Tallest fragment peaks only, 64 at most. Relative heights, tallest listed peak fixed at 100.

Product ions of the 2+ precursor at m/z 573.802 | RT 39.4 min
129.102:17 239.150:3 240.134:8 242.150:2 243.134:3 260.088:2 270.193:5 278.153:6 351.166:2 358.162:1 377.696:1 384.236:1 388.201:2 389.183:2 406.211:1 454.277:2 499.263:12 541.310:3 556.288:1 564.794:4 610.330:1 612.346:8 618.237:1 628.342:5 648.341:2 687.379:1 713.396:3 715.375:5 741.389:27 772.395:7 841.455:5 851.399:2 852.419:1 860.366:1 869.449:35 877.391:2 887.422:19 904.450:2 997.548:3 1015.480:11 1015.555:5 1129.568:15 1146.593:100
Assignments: 278.153 is y2 +KM, 406.211 is y3 +Q, 648.341 is y5 +LE, 384.236 is b3 +RVQ, 499.263 is b4 +D, 612.346 is b5 +L, 741.389 is b6 +E, 869.449 is b7 +Q, 997.548 is b8 +K, 388.201 is y3-H2O, 389.183 is y3-NH3, 239.150 is b2-NH3, 852.419 is b7-NH3, 713.396 is a6, 841.455 is a7, 564.794 is precursor-H2O^2, 1146.593 is precursor, 358.162 is int. DLE
Peptide call: RVQDLEQKM [99%]
Modified residues: none
Theoretical neutral mass: 1145.5863 Da
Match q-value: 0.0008
Observed mass: 1145.589 Da
Residues the ladder does not order: R1-Q3
Another precursor seems to contribute: RLPSSSSGDQL/2 at m/z 573.79, with 270.193 is b2, 454.277 is b4, 541.310 is b5, 628.342 is b6, 715.375 is b7, 772.395 is b8, 877.391 is y9, 887.422 is b9, 1015.480 is b10

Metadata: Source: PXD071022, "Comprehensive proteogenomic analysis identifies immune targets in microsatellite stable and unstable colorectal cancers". Derived from Homo sapiens. The peptides under study were measured in the absence of a protease digestion step. Source instrument: Orbitrap Ascend.